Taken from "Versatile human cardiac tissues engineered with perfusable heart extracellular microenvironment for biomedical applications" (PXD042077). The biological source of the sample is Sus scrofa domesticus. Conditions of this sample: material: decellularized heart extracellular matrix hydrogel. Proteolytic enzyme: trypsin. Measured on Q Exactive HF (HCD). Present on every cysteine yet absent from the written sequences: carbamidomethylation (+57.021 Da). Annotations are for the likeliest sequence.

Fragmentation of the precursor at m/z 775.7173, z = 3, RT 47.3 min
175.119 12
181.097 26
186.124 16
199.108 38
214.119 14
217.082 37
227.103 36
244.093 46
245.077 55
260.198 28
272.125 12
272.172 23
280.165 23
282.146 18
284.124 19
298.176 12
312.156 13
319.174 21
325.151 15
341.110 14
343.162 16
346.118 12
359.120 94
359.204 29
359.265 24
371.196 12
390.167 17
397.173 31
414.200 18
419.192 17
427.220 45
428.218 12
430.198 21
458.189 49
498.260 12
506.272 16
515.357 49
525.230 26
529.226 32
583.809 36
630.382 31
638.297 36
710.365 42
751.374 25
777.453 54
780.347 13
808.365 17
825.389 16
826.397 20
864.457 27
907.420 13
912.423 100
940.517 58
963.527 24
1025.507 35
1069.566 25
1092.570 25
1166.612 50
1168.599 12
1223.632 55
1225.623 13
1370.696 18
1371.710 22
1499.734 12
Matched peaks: 359.120 (b(3)); 940.517 (y(8)); 1223.632 (y(11)); 245.077 (b(2)); 777.453 (y(7)); 1166.612 (y(10)); 515.357 (y(5)); 458.189 (b(4)); 244.093 (internal EN); 427.220 (internal PTVE); 199.108 (internal PT); 217.082 (a(2)); 583.809 (y(10)^2+); 227.103 (internal PE); 529.226 (b(5)); 630.382 (y(6)); 260.198 (y(2)); 181.097 (internal PT-H2O); 1069.566 (y(9)); 359.265 (y(3)); 280.165 (internal PTV-H2O); 1371.710 (y(12) iso1); 826.397 (b(8)); 284.124 (internal GPE); 1370.696 (y(12)); 414.200 (internal ENVA); 390.167 (internal PEY); 419.192 (internal FDGV); 343.162 (internal ENV); 186.124 (internal NV-CO); 325.151 (internal ENV-H2O); 214.119 (internal NV); 341.110 (b(3)-H2O); 1499.734 (y(13)); 272.125 (internal DGV); 371.196 (internal DGVV); 298.176 (internal PTV)
Top hit: DENVAPTVEFGPEYFDGVVIK (prob. 99%)
PTMs: none
Molecular formula: C107H157N23O35
Monoisotopic mass: 2324.1212 Da
Mass error: +3.8 ppm
Explained intensity: 64%
Backbone bonds with an ion: 15 of 20
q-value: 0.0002
Observed mass: 2324.130 Da